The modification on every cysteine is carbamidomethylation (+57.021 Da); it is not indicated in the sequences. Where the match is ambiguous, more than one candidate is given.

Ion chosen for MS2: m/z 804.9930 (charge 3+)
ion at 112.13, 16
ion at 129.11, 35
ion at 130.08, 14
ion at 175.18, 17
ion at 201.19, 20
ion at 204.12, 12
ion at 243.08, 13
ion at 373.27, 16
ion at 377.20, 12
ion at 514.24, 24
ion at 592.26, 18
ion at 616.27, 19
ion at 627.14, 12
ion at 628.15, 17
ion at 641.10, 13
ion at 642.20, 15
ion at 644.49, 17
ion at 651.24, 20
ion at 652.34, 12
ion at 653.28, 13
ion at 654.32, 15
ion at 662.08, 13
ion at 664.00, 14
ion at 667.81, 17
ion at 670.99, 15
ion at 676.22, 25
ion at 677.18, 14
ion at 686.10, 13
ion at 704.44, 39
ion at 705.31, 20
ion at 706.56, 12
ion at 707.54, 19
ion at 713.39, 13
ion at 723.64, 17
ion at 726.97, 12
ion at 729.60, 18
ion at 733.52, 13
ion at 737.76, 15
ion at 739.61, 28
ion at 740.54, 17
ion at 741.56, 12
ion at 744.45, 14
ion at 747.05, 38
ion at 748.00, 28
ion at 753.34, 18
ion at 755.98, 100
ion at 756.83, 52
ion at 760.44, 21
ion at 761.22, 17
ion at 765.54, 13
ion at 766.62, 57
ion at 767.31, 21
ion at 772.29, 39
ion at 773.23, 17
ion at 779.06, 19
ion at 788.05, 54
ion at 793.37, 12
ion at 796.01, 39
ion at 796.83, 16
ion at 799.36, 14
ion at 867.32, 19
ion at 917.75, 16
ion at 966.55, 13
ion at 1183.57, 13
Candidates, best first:
1. EGES[+79.9663]PTASPHSSATDDLHHSDR, 80%
2. EGESPTAS[+79.9663]PHSSATDDLHHSDR, 15%
3. EGESPT[+79.9663]ASPHSSATDDLHHSDR, 5%
Precursor neutral mass: 2411.957 Da
Ions assigned (first sequence): 175.18 y1, 377.20 y3, 514.24 y4, 627.14 y11(2+), 644.49 y18(3+), 651.24 y5, 654.32 b7-98, 670.99 y12(2+), 739.61 y13(2+), 747.05 b21(3+), 772.29 prec-98(3+), 788.05 y14(2+), 799.36 prec-18(3+), 867.32 y16(2+), 917.75 y17(2+)

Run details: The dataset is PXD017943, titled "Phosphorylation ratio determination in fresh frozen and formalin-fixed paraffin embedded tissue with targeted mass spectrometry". Organism of origin: Homo sapiens. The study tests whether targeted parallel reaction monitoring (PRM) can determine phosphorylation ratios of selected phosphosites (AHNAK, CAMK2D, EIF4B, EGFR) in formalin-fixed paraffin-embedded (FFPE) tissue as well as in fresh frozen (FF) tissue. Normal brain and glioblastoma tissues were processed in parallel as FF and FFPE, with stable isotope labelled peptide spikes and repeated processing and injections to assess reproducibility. Recorded for this sample: material: fresh frozen brain tissue; clinical group: normal brain. Note that the instrument was Orbitrap Fusion Lumos. The fragment scans are low resolution (about ±0.5 m/z).